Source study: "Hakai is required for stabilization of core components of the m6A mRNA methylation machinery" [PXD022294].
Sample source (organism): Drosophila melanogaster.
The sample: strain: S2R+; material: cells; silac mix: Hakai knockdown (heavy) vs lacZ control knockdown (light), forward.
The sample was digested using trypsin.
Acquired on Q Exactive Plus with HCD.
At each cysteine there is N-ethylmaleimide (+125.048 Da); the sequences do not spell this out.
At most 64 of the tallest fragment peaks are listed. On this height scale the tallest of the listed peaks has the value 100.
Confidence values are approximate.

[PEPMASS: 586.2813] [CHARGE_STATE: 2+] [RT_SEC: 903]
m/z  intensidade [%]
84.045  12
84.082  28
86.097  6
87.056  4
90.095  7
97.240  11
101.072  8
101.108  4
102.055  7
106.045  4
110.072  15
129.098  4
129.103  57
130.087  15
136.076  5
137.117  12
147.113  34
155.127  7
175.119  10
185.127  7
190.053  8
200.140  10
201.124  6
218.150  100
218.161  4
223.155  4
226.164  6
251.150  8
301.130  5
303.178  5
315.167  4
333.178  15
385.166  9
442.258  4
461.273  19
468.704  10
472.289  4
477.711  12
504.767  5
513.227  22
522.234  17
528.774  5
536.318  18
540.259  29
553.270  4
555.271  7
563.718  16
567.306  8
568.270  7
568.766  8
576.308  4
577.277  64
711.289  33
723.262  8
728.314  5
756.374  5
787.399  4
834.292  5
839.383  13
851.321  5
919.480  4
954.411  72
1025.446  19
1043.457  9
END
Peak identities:
y1 +K 147.113
y2 +A 218.150
y3 +D 333.178
y4 +K 461.273
y7 +PND 787.399
b2 +CR 385.166
b5 +PND 711.289
b6 +K 839.383
b7 +D 954.411
b7 2+ 477.711
b8 +A 1025.446
b8 2+ 513.227
y1-H2O 129.103
y1-NH3 130.087
y2-H2O 200.140
y2-NH3 201.124
y3-H2O 315.167
b7-H2O 2+ 468.704
p-H2O 2+ 577.277
Imm-K-NH3 84.082
Imm-N 87.056
Imm-K 101.108
Leading candidate: CRPNDKDAK
Reliability: 99%
Modified residues: only the fixed ones
Formula: C47H78N16O17S
Theoretical neutral mass: 1170.5452 Da
Share of listed intensity explained: 63%
Bonds covered: 5 of 8
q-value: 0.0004
Measured neutral mass: 1170.548 Da